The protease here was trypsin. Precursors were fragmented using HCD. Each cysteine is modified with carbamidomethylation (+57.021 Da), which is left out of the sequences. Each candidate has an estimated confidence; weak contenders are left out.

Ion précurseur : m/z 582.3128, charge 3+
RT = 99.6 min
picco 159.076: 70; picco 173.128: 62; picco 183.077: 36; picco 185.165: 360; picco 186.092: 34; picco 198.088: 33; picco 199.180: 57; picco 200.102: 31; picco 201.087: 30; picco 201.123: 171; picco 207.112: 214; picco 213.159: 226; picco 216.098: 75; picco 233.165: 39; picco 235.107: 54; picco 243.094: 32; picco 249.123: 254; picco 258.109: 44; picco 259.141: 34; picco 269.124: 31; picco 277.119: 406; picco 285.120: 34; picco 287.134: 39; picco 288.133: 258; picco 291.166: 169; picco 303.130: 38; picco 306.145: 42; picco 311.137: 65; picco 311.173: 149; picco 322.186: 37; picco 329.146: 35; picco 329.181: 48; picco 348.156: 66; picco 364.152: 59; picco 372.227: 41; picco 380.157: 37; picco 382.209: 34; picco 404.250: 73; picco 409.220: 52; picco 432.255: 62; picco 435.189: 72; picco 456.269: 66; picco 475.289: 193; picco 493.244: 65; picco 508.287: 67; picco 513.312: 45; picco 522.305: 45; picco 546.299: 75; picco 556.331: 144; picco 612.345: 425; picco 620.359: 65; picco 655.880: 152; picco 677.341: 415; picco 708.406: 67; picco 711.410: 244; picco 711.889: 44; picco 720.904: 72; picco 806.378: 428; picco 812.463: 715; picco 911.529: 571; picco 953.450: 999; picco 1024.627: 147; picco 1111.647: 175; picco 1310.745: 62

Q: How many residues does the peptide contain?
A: A total of 18 residues.

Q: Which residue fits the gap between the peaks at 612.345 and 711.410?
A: The residue mass of valine (V) is 99.068, which matches the gap of 99.065.

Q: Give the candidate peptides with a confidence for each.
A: ASFEAGASLVTVHALSGK
Confidence in the match: high
Other contenders: none

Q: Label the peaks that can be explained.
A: b2 at 159.076; internal-SL-CO at 173.128; internal-EA-H2O at 183.077; internal-GAS-H2O at 198.088; internal-AGA at 200.102; internal-EA at 201.087; internal-SL at 201.123; internal-SF-CO at 207.112; internal-GAS at 216.098; internal-SF at 235.107; internal-FE-CO at 249.123; internal-EAG at 258.109; internal-FE at 277.119; internal-AGAS at 287.134; b3-H2O at 288.133; y3 at 291.166; b3 at 306.145; internal-HAL at 322.186; internal-EAGA at 329.146; internal-GASL at 329.181; internal-FEA at 348.156; internal-SFE at 364.152; y4 at 404.250; internal-TVHA at 409.220; b4 at 435.189; y9^2 at 456.269; y5 at 475.289; y11^2 at 556.331; y6 at 612.345; y13^2 at 620.359; y14^2 at 655.880; y7 at 711.410; y15-NH3^2 at 711.889; y8 at 812.463; y9 at 911.529; y10 at 1024.627; y11 at 1111.647; y14 at 1310.745
Likely co-fragmented peptide: VLFEMNGVTR (2+, m/z 583.31): b2 at 213.159; y4 at 432.255; y5 at 546.299; y6 at 677.341; y7 at 806.378; y8 at 953.450